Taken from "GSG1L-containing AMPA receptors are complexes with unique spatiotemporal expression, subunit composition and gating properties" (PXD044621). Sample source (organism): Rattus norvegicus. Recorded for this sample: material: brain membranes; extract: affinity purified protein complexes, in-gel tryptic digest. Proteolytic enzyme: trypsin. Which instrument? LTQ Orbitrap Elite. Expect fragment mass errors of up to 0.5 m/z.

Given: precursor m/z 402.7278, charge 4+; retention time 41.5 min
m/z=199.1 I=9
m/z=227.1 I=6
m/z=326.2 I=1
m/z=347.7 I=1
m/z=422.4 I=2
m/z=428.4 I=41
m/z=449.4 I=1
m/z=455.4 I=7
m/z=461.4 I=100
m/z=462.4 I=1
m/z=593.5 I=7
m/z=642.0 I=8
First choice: LIVPSEFKPTSPHR
Chance of being right: 90%
PTMs: none; Share of listed intensity explained: 98%; Cleavages seen: 3 of 13; Order taken from the database: S5-R14
Peak assignments:
| m/z | ion |
|---|---|
| 199.1 | a2 |
| 227.1 | b2 |
| 326.2 | b3 |
| 422.4 | y11-H2O+++ |
| 428.4 | y11+++ |
| 455.4 | y12-H2O+++ |
| 461.4 | y12+++ |
| 593.5 | y10++ |
| 642.0 | y11++ |